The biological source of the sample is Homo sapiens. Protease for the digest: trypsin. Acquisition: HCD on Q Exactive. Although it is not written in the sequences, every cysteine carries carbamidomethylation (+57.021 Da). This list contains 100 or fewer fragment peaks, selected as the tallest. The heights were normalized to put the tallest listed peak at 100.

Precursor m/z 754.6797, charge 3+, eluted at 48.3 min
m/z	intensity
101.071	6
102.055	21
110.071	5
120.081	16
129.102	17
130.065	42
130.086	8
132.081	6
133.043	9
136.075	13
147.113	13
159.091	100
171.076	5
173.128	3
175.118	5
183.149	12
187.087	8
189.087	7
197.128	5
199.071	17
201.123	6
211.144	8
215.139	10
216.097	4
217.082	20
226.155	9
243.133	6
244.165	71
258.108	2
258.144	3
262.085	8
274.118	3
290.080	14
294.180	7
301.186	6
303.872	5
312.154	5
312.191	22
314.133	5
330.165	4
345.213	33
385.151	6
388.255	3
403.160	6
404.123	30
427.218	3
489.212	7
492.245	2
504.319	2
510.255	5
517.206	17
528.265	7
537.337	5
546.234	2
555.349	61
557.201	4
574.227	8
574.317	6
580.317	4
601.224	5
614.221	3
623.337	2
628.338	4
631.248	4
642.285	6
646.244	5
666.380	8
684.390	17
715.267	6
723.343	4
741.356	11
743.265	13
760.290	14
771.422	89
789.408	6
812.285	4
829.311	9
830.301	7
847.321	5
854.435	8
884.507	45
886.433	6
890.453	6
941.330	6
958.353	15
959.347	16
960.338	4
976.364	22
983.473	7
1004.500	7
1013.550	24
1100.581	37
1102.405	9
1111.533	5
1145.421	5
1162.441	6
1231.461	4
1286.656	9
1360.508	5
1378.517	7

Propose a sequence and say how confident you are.
CENLGGESEWSEISEPITPK
Posterior probability: 99%
Alternatives: none

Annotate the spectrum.
102.055: Imm-E, 129.102: y1-H2O, 130.086: y1-NH3, 133.043: a1, 147.113: y1, 159.091: Imm-W, 173.128: int IS-CO, 183.149: int PI-CO, 189.087: int ES-CO, 197.128: int IT-H2O, 199.071: int ES-H2O, 201.123: int IS, 211.144: int PI, 215.139: int IT, 217.082: int ES, 226.155: y2-H2O, 243.133: int EI, 244.165: y2, 262.085: a2, 274.118: int WS, 290.080: b2, 294.180: int PIT-H2O, 312.154: int SEI-H2O, 312.191: int PIT, 314.133: int SEP, 330.165: int SEI, 345.213: y3, 385.151: int SEW-H2O, 403.160: int SEW, 404.123: b3, 427.218: int ISEP, 489.212: a4, 517.206: b4, 537.337: y5-H2O, 546.234: a5, 555.349: y5, 557.201: b5-NH3, 574.227: b5, 614.221: b6-NH3, 631.248: b6, 666.380: y6-H2O, 684.390: y6, 743.265: b7-NH3, 760.290: b7, 771.422: y7, 829.311: b8-H2O, 830.301: b8-NH3, 847.321: b8, 884.507: y8, 958.353: b9-H2O, 959.347: b9-NH3, 976.364: b9, 1013.550: y9, 1100.581: y10, 1145.421: b10-NH3, 1162.441: b10, 1231.461: b11-H2O, 1286.656: y11, 1360.508: b12-H2O, 1378.517: b12

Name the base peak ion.
m/z 159.091, ion Imm-W, the immonium ion of tryptophan.

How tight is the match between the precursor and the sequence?
Calculated m/z 754.6792 implies an error of +0.7 ppm.

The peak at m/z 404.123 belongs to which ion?
What appears at m/z 404.123 is b3, namely the first 3 residues (CEN), charge 1+.